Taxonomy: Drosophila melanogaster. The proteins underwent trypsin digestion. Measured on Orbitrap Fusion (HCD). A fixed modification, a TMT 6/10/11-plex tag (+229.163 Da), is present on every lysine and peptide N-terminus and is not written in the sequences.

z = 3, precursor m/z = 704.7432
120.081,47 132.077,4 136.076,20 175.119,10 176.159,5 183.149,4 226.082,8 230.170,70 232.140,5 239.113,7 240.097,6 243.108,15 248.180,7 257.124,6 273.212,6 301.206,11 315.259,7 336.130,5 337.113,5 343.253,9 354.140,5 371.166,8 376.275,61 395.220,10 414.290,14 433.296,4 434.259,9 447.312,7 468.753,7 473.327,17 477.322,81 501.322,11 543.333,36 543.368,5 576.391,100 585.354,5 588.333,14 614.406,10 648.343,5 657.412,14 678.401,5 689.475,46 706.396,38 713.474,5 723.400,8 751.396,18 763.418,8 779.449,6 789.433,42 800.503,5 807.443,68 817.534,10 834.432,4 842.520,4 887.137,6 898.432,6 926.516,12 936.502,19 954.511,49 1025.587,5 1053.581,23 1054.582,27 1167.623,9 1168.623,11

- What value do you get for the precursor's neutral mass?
  Neutral mass: 2111.208 Da; formula: (m/z − 1.00728) × 3.

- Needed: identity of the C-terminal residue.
  Lysine, symbol K.

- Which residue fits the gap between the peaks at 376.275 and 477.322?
  A residue mass of 101.048, that of threonine (T), matches the observed gap of 101.047.

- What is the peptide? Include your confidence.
  ALEYTFVNQQIVTK (0.99)

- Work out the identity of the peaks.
  * 576.39 = y3
* 477.32 = y2
* 230.17 = intact tag
* 807.44 = b5
* 376.28 = y1
* 954.51 = b6
* 120.08 = imm F
* 689.48 = y4
* 789.43 = b5-H2O
* 706.40 = b4
* 543.33 = b3
* 1054.58 = b7 13C
* 1053.58 = b7
* 136.08 = imm Y
* 936.50 = b6-H2O
* 243.11 = NQ internal
* 414.29 = b2
* 926.52 = a6
* 301.21 = b1
* 1168.62 = b8 13C
* 817.53 = y5
* 1167.62 = b8
* 371.17 = NQQ internal
* 257.12 = QQ internal
* 779.45 = a5
* 273.21 = a1
* 678.40 = a4
* 800.50 = y5-NH3
* 1025.59 = a7

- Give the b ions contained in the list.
  b1, b2, b3, b4, b5, b6, b7 and b8.

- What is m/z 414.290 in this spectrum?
  The peak at m/z 414.290 comes from b2, that is, the first 2 residues (AL), charge 1+.

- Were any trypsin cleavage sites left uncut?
  No site was missed.